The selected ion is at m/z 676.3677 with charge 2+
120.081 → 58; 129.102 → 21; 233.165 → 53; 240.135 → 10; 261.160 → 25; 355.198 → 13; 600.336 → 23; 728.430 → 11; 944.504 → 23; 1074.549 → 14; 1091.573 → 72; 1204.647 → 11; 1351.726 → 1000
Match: FLFSEKPEKNL - 99%
Modifications: none
Chemical formula: C64H98N14O18
Monoisotopic mass: 1350.7184 Da
Error: +1.8 ppm
Matched intensity: 98%
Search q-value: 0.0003
Source protein: DNA-dependent protein kinase catalytic subunit (PRKDC, P78527)
Observed mass: 1350.721 Da
Assignments: y(5) = 600.336 | y(6) +K = 728.430 | y(8) +SE = 944.504 | y(9) +F = 1091.573 | y(10) +L = 1204.647 | b(2) +FL = 261.160 | y(9)-NH3 = 1074.549 | a(2) = 233.165 | prec = 1351.726 | internal EKP = 355.198 | imm(F) = 120.081

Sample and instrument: Species sampled: Homo sapiens. The sample: run type: fraction series; strain: SK-N-MC expressing HLA-A*02:01; material: cells; health: Ewing sarcoma; treatment: untreated; extract: HLA class I peptides (bb7.2 immunoprecipitation); fraction: 3. Protease treatment was omitted before the peptides were measured. The instrument in this experiment was Orbitrap Fusion.